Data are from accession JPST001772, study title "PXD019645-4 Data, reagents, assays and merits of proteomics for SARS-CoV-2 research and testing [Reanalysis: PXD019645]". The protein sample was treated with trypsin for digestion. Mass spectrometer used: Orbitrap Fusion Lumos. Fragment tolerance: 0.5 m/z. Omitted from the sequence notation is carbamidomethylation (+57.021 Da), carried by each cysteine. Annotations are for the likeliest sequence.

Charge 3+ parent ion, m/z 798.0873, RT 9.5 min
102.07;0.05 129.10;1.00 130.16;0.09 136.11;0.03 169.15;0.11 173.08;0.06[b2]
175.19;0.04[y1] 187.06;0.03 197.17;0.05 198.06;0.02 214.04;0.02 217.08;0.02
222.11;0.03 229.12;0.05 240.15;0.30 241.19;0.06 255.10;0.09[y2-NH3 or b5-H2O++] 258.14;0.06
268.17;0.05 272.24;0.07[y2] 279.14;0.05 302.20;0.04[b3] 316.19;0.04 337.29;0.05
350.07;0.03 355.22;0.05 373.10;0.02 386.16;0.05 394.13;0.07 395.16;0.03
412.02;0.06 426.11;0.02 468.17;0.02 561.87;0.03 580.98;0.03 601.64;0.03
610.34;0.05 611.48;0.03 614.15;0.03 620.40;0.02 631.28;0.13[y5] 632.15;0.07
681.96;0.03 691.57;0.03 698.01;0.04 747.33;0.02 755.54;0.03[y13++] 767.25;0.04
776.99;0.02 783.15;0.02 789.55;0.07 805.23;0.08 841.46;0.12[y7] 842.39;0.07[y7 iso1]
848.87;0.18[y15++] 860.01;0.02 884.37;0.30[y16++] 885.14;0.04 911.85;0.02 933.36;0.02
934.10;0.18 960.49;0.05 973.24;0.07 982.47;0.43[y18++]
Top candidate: GDEKPVASVRPVQSTPIPMMPR (99%)
Modified residues: none
Chemical formula: C103H174N30O31S2
Calculated monoisotopic mass: 2391.2403 Da
Error: -0.1 ppm
Bond coverage: 10 of 21
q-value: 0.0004
Observed mass: 2391.240 Da